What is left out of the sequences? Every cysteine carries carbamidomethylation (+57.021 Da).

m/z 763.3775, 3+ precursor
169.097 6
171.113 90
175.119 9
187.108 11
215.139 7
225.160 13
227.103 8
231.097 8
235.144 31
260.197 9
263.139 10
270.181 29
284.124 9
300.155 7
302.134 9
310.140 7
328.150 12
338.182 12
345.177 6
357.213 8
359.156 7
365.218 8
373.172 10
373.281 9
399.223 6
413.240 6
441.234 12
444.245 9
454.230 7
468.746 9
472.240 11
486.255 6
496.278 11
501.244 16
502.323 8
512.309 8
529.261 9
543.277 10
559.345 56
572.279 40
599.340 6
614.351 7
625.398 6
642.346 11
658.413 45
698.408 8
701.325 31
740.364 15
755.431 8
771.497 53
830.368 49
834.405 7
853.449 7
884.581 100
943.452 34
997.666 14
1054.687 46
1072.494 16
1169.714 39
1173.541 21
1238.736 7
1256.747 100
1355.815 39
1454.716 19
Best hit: YVPETLMPALTELEEAYYR - 99%
PTMs: none; Precursor error: +1.1 ppm; Bonds covered: 11 of 18; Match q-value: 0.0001; Neutral mass: 2287.111 Da; Residues the ladder does not order: Y1-V2, P3-M7, P8-L10
Matched peaks:
830.368 y6
572.279 y4
943.452 y7
701.325 y5
235.144 a2
1173.541 y9
1454.716 y12
1072.494 y8
501.244 y3
338.182 y2
328.150 int. PET
441.234 int. PETL
263.139 b2
175.119 y1
834.405 b7
310.140 int. PET-H2O
Probably co-isolated: AVVSDGILLVGELLK (2+), giving b2 171.113, y2 260.197, b3 270.181, b4 357.213, y3 373.281, b5 472.240, y4 502.323, b6 529.261, y5 559.345, b7 642.346, y6 658.413, b8 755.431, y7 771.497, y8 884.581, y9 997.666, y10 1054.687, y11 1169.714, y12 1256.747, y13 1355.815

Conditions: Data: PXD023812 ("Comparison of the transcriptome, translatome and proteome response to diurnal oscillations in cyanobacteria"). Taxonomy: Synechocystis sp. PCC 6803 substr. GT-I. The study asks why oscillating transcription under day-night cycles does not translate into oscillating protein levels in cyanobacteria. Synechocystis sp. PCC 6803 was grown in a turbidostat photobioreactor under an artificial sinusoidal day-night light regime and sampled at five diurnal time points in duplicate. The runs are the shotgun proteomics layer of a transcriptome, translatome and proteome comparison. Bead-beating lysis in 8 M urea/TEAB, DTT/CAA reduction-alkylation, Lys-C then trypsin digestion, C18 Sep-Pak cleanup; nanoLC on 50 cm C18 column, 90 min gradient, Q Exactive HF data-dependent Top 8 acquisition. Experimental condition: strain: PCC 6803 substrain GT-I; material: cells; medium: BG-11; setting: turbidostat photobioreactor, artificial day-night light regime, 7% CO2. Protein digestion was performed with trypsin. The fragmentation method was HCD, and the measurements were made on Q Exactive HF.